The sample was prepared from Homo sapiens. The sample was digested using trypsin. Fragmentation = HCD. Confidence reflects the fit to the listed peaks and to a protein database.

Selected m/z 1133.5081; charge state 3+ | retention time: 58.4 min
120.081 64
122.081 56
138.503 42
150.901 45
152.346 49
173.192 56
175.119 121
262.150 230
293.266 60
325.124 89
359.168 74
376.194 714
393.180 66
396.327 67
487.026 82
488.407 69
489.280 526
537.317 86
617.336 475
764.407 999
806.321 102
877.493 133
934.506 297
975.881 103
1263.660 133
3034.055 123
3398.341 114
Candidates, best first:
- [Acetyl]-WESGYNTRATNYNAGDRSTDYGIFQINSR (prob. 90%)
Intensity explained: 73% | Source protein: Lysozyme C (LYZ, P61626) | Location: 52-80 | Taxon: Homo sapiens | Precursor neutral mass: 3397.502 Da
Interpreted peaks: 120.08: immonium F, 175.12: y1, 262.15: y2, 359.17: y3-17, 376.19: y3, 489.28: y4, 617.34: y5, 764.41: y6, 877.49: y7, 934.51: y8